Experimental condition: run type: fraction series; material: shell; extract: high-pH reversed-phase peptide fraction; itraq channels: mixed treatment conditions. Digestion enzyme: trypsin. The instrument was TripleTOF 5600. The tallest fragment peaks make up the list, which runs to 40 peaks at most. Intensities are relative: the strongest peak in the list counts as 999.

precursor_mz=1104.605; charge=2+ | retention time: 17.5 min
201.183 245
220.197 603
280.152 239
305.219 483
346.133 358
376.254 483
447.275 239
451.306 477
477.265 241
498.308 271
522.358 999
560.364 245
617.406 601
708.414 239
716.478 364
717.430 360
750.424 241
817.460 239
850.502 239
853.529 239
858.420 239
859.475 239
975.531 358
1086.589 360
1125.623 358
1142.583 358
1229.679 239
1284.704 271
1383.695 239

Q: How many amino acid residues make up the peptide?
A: It has 17 residues.

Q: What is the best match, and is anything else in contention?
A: (+304.21)-AALGVHAAAYEAAADAK(+304.21) [99%]

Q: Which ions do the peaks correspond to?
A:
ion	m/z
b1	376.25
b8^2+	498.31
y2	522.36
b3	560.36
y4	708.41
y6	850.50
b6	853.53
y8	1142.58
b10	1229.68

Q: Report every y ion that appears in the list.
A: y2, y4, y6 and y8.

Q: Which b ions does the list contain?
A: b1, b3, b6, b8 and b10.